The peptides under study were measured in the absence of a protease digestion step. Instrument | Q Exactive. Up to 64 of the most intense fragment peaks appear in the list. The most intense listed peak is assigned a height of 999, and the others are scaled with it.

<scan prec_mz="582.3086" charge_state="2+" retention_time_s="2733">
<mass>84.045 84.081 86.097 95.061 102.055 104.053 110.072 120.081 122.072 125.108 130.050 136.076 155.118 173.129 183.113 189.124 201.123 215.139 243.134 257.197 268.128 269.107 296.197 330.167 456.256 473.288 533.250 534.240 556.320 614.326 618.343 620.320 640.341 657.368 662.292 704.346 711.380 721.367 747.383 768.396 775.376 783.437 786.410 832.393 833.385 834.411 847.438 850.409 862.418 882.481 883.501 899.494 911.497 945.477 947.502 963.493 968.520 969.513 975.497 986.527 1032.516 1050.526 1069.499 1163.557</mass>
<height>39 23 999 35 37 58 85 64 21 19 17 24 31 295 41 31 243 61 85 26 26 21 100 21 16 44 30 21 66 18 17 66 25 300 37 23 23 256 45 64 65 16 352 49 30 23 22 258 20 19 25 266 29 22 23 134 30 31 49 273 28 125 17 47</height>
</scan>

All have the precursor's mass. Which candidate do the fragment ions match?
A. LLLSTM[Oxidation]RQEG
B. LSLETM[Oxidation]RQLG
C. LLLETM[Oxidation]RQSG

Answer: B
b and y ions with a match: 1 for A, 10 for B and 1 for C.

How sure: very high, 99%
Fragment assignments: E-18 immonium (84.045), L/I immonium (86.097), E immonium (102.055), M immonium (104.053), a2 (173.129), b2-18 (183.113), y2 (189.124), b2 (201.123), int(LE-28) (215.139), int(LE) (243.134), b3-18 (296.197), int(SLE) (330.167), y4-17 (456.256), y4 (473.288), int(TM[Oxidation]RQ) (533.250), y5-64 (556.320), y5 (620.320), y6-64 (657.368), y6-17 (704.346), y6 (721.367), b7-64 (783.437), y7-64 (786.410), y7-18 (832.393), y7-17 (833.385), b7 (847.438), y7 (850.409), y8-64 (899.494), b8-64 (911.497), y8-18 (945.477), a8 (947.502), y8 (963.493), b8 (975.497), y9-64 (986.527), y9-18 (1032.516), y9 (1050.526)